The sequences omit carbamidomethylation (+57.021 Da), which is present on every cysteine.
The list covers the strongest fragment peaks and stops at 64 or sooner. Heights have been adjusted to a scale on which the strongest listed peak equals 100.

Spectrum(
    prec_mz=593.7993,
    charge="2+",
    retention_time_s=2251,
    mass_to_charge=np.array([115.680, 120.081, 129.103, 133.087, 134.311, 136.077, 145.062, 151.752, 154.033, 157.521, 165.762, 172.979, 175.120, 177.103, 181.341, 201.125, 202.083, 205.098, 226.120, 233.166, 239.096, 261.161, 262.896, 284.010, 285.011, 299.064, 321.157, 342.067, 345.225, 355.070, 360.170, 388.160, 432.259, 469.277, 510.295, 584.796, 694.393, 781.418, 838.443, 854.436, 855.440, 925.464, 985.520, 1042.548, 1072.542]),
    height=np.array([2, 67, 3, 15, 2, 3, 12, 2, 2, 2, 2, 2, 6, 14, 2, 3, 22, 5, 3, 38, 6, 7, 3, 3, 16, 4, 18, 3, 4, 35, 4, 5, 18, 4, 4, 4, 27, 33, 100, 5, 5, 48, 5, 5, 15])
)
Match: SGGFGSVYSGIR (confidence 99%)
PTMs: none; Mass error: +5.2 ppm; Source protein: Serine/threonine-protein kinase pim-1 (PIM1, P11309); Observed mass: 1185.584 Da
Fragment assignments: Imm-F (120.081), Imm-Y (136.077), b_2 (145.062), y_1 (175.120), int(GF-CO) (177.103), b_3 (202.083), int(GF) (205.098), y_3 (345.225), b_5-H2O (388.160), y_4 (432.259), precursor-H2O²⁺ (584.796), y_6 (694.393), y_7 (781.418), y_8 (838.443), y_9 (985.520), y_10 (1042.548)

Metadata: The biological source of the sample is Homo sapiens. The spectra were recorded with HCD fragmentation.